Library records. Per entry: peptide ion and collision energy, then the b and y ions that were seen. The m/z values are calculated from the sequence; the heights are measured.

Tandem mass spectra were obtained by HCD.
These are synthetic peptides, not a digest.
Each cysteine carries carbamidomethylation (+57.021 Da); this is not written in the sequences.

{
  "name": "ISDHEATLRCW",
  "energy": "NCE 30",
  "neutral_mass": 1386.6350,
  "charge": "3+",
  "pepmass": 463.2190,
  "data": {"201.123": [300, "b2"], "205.097": [300, "y1"], "291.630": [200, "b5(2+)"], "365.128": [700, "y2"], "453.209": [100, "b4"], "512.265": [200, "b9(2+)"], "521.229": [1700, "y3"], "536.753": [4900, "y8(2+)"], "582.252": [200, "b5"], "592.280": [200, "b10(2+)"], "594.267": [1100, "y9(2+)"], "634.313": [1700, "y4"], "637.783": [10000, "y10(2+)"], "653.289": [400, "b6"], "735.361": [2300, "y5"], "754.337": [300, "b7"], "806.398": [3401, "y6"], "935.440": [2700, "y7"], "1072.499": [200, "y8"]}
}

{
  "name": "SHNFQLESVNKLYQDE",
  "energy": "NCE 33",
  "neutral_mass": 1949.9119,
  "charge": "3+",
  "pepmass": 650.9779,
  "data": {"148.060": [8901, "y1"], "225.098": [7900, "b2"], "263.087": [8301, "y2"], "307.638": [2200, "b5(2+)"], "339.141": [3601, "b3"], "364.180": [900, "b6(2+)"], "391.146": [1300, "y3"], "428.701": [600, "b7(2+)"], "472.217": [500, "b8(2+)"], "486.210": [4199, "b4"], "554.209": [800, "y4"], "614.268": [10000, "b5"], "642.820": [500, "b11(2+)"], "667.293": [400, "y5"], "699.362": [3101, "b12(2+)"], "727.352": [5400, "b6"], "780.894": [900, "b13(2+)"], "795.388": [1700, "y6"], "856.395": [3101, "b7"], "902.437": [500, "b15(2+)"], "909.431": [4099, "y7"], "943.427": [1801, "b8"], "1008.500": [900, "y8"], "1042.495": [1000, "b9"], "1095.532": [1801, "y9"], "1156.538": [900, "b10"], "1224.574": [500, "y10"]}
}

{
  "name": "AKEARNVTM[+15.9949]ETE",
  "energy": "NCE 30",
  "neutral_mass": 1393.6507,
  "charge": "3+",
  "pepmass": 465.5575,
  "data": {"148.060": [10000, "y1"], "200.139": [1700, "b2"], "249.108": [2000, "y2"], "329.182": [600, "b3"], "385.219": [700, "b7(2+)"], "435.743": [1500, "b8(2+)"], "509.261": [3799, "b9(2+)"], "573.782": [3999, "b10(2+)"], "624.306": [900, "b11(2+)"], "670.363": [300, "b6"], "769.432": [900, "b7"], "870.479": [800, "b8"], "1017.515": [300, "b9"]}
}

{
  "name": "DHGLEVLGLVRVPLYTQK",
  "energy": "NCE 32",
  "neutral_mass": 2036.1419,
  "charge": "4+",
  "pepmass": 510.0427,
  "data": {"147.113": [500, "y1"], "253.093": [900, "b2"], "275.171": [300, "y2"], "310.115": [700, "b3"], "375.213": [200, "y6(2+)"], "376.219": [800, "y3"], "423.199": [900, "b4"], "500.296": [200, "b14(3+)"], "502.798": [200, "y8(2+)"], "539.282": [700, "y4"], "552.241": [4399, "b5"], "552.332": [1200, "y9(2+)"], "595.338": [200, "b11(2+)"], "608.874": [1100, "y10(2+)"], "637.385": [10000, "y11(2+)"], "644.872": [300, "b12(2+)"], "651.310": [5601, "b6"], "693.927": [1899, "y12(2+)"], "743.461": [100, "y13(2+)"], "749.419": [400, "y6"], "764.394": [200, "b7"], "821.415": [300, "b8"]}
}

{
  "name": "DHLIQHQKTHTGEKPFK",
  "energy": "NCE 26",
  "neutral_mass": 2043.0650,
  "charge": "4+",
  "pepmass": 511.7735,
  "data": {"147.113": [1177, "y1"], "253.093": [7646, "b2"], "366.177": [2354, "b3"], "372.693": [1177, "b6(2+)"], "391.234": [1177, "y3"], "403.724": [2942, "y7(2+)"], "413.551": [1177, "b10(3+)"], "436.722": [588, "b7(2+)"], "447.234": [2354, "b11(3+)"], "479.925": [1177, "y12(3+)"], "500.770": [1765, "b8(2+)"], "522.611": [588, "y13(3+)"], "560.306": [2354, "y14(3+)"], "586.825": [2354, "y10(2+)"], "598.000": [10000, "y15(3+)"], "607.320": [1177, "b5"], "619.823": [1765, "b10(2+)"], "633.327": [4119, "b16(3+)"], "650.854": [1765, "y11(2+)"], "705.393": [1765, "y6"], "719.383": [1177, "y12(2+)"], "806.441": [1177, "y7"]}
}

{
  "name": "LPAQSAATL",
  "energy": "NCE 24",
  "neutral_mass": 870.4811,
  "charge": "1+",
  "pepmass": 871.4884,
  "data": {"211.144": [400, "b2"], "282.181": [200, "b3"], "410.240": [3501, "b4"], "462.256": [300, "y5"], "497.272": [2400, "b5"], "568.309": [5098, "b6"], "590.314": [1700, "y6"], "639.346": [10000, "b7"], "661.352": [600, "y7"], "740.394": [6201, "b8"], "758.404": [2200, "y8"]}
}

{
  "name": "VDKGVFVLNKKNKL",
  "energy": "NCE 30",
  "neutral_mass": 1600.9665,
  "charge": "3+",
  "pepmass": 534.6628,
  "data": {"132.102": [580, "y1"], "215.103": [2319, "b2"], "260.197": [870, "y2"], "315.719": [435, "y5(2+)"], "323.682": [145, "b6(2+)"], "343.198": [580, "b3"], "372.740": [870, "y6(2+)"], "374.240": [724, "y3"], "400.219": [724, "b4"], "429.282": [1160, "y7(2+)"], "478.816": [580, "y8(2+)"], "499.287": [580, "b5"], "552.350": [2319, "y9(2+)"], "601.885": [870, "y10(2+)"], "614.874": [290, "b11(2+)"], "630.395": [10000, "y11(2+)"], "646.356": [2029, "b6"], "671.896": [290, "b12(2+)"], "694.443": [7534, "y12(2+)"], "735.943": [435, "b13(2+)"], "744.473": [2754, "y6"], "745.424": [3188, "b7"], "751.956": [7100, "y13(2+)"], "857.557": [1594, "y7"], "956.625": [435, "y8"], "1103.693": [290, "y9"]}
}

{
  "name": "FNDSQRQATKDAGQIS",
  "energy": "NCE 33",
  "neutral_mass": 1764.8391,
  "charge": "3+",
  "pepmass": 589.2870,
  "data": {"106.050": [8198, "y1"], "219.134": [6001, "y2"], "262.119": [7798, "b2"], "374.672": [600, "b6(2+)"], "377.146": [3101, "b3"], "438.702": [500, "b7(2+)"], "464.178": [800, "b4"], "474.220": [1300, "b8(2+)"], "524.744": [800, "b9(2+)"], "587.812": [300, "y11(2+)"], "588.791": [6699, "b10(2+)"], "590.278": [300, "y6"], "592.236": [300, "b5"], "646.305": [3401, "b11(2+)"], "651.842": [200, "y12(2+)"], "681.823": [2400, "b12(2+)"], "695.358": [1300, "y13(2+)"], "710.334": [4099, "b13(2+)"], "718.373": [500, "y7"], "748.337": [3401, "b6"], "752.871": [3401, "y14(2+)"], "774.363": [10000, "b14(2+)"], "809.893": [2400, "y15(2+)"], "819.421": [600, "y8"], "830.906": [400, "b15(2+)"], "876.396": [1899, "b7"], "890.458": [200, "y9"], "947.433": [4199, "b8"], "1048.481": [5400, "b9"], "1176.576": [600, "b10"], "1291.603": [600, "b11"]}
}

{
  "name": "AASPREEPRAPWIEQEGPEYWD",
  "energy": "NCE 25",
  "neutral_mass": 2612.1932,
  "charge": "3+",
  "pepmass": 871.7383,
  "data": {"320.124": [2100, "y2"], "483.187": [500, "y3"], "497.757": [200, "b9(2+)"], "533.275": [200, "b10(2+)"], "674.841": [600, "b12(2+)"], "709.283": [400, "y5"], "731.383": [1500, "b13(2+)"], "741.353": [300, "b7"], "766.304": [500, "y6"], "795.905": [1500, "b14(2+)"], "859.934": [1400, "b15(2+)"], "924.455": [3301, "b16(2+)"], "952.966": [3401, "b17(2+)"], "1066.014": [8501, "b19(2+)"], "1147.545": [10000, "b20(2+)"]}
}

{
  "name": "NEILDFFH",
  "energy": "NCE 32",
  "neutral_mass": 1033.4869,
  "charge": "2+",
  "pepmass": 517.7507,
  "data": {"156.077": [10000, "y1"], "244.093": [7798, "b2"], "303.145": [4399, "y2"], "357.177": [2400, "b3"], "450.214": [2300, "y3"], "565.241": [3899, "y4"], "678.325": [8301, "y5"], "791.409": [3999, "y6"], "920.451": [600, "y7"]}
}

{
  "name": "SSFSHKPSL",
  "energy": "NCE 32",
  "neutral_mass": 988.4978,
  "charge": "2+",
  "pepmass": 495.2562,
  "data": {"110.071": [5000, "immonium H"], "132.102": [1700, "y1"], "175.071": [6699, "b2"], "219.134": [2900, "y2"], "291.174": [3601, "y5(2+)"], "316.187": [7202, "y3"], "322.140": [1400, "b3"], "334.690": [6499, "y6(2+)"], "386.193": [1400, "b7(2+)"], "408.224": [10000, "y7(2+)"], "409.172": [1000, "b4"], "429.709": [1700, "b8(2+)"], "444.282": [8701, "y4"], "451.740": [6699, "y8(2+)"], "546.231": [1600, "b5"], "581.341": [5400, "y5"], "668.373": [8301, "y6"], "674.326": [4500, "b6"], "771.378": [1200, "b7"], "815.441": [3101, "y7"], "858.410": [600, "b8"], "902.473": [500, "y8"]}
}